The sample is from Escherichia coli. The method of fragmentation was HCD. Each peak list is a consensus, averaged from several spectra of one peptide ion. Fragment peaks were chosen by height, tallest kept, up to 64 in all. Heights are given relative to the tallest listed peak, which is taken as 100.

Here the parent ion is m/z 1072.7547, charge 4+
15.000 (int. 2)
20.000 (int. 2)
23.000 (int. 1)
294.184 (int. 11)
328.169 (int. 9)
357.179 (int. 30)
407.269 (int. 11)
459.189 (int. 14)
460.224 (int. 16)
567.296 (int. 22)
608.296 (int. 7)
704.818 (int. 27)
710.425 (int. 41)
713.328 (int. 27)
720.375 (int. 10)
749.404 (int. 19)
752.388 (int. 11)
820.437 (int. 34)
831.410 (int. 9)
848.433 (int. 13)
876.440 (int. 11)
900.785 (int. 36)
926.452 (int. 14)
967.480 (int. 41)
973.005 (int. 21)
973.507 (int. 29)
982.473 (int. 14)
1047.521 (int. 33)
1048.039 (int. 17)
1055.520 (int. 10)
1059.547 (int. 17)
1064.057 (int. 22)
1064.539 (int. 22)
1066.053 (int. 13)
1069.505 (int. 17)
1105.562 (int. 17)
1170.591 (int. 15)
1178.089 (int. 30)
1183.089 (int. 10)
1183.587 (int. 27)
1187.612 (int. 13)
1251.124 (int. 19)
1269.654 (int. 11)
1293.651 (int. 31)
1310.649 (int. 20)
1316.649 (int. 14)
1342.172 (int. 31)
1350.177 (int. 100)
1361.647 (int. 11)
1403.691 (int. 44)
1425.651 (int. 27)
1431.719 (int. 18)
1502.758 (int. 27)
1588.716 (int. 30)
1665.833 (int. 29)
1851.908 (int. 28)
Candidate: INELAHAAM(ox)TN(deam)QDYPTFNFLQWYVSEQHEEEKLFK (low, 50%); or INELAHAAM(ox)TNQDYPTFN(deam)FLQWYVSEQHEEEKLFK (low, 45%)
The site of the modification is ambiguous.
From protein: Bacterial non-heme ferritin (ftnA, P0A998); Protein positions: 101-135; Taxon: Escherichia coli
Assignments, assuming the first: y21++ = 1350.177; y11 = 1403.691; b9 = 967.480; b8 = 820.437; b3 = 357.179; y13 = 1665.833; y14 = 1851.908; y12 = 1502.758; b13-H2O++ = 704.818; b7 = 749.404; y19++ = 1251.124; y22++ = 1431.719; y8 = 1059.547; internal-PTFN = 460.224; y9-NH3 = 1170.591; y14++ = 926.452; y10 = 1316.649; y9 = 1187.612; y2 = 294.184; y3 = 407.269; internal-PTFNFL = 720.375